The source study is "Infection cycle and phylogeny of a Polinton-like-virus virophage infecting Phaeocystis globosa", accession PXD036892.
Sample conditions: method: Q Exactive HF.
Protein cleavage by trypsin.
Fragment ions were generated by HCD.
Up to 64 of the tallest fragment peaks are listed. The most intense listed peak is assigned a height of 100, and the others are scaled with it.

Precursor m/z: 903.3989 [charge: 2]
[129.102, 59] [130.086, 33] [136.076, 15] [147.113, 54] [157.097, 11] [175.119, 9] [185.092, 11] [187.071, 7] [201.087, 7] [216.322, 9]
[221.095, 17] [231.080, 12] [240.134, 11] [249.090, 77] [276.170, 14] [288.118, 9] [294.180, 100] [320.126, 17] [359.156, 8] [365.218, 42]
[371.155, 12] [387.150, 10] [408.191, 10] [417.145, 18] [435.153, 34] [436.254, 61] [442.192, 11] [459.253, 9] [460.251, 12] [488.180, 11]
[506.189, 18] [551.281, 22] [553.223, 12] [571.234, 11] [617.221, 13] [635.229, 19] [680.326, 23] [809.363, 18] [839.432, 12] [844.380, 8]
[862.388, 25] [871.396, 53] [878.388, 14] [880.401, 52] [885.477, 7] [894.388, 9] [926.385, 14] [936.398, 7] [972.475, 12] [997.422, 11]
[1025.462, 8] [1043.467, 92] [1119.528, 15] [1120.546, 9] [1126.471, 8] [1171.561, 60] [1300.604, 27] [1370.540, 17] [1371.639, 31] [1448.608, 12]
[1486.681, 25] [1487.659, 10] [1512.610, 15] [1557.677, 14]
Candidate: M[Oxidation]TADAEKYAEEDAAFK, very strong, 99%
Chemical formula: C77H116N18O30S
Calculated mass: 1804.7825 Da
Precursor mass error: +0.4 ppm
Share of listed intensity explained: 87%
Protein match: Heat shock protein 70 (PANT1444_LOCUS8544, A0A7S0EID2)
Location: 19-34
Ion assignments:
* 129.102 = y1-H2O
* 130.086 = y1-NH3
* 136.076 = immonium Y
* 147.113 = y1
* 185.092 = b2-CH4SO
* 187.071 = internal-AD
* 201.087 = internal-AE
* 221.095 = a2
* 231.080 = b2-H2O
* 249.090 = b2
* 276.170 = y2-H2O
* 288.118 = internal-TAD
* 294.180 = y2
* 320.126 = b3
* 359.156 = internal-TADA
* 365.218 = y3
* 371.155 = b4-CH4SO
* 387.150 = internal-ADAE
* 417.145 = b4-H2O
* 435.153 = b4
* 436.254 = y4
* 442.192 = b5-CH4SO
* 488.180 = b5-H2O
* 506.189 = b5
* 551.281 = y5
* 571.234 = b6-CH4SO
* 617.221 = b6-H2O
* 635.229 = b6
* 680.326 = y6
* 809.363 = y7
* 862.388 = y8-H2O
* 871.396 = prec-CH4SO^2+
* 880.401 = y8
* 894.388 = prec-H2O^2+
* 926.385 = b8
* 997.422 = b9
* 1025.462 = y9-H2O
* 1043.467 = y9
* 1126.471 = b10
* 1171.561 = y10
* 1300.604 = y11
* 1370.540 = b12
* 1371.639 = y12
* 1448.608 = b14-CH4SO
* 1486.681 = y13
* 1512.610 = b14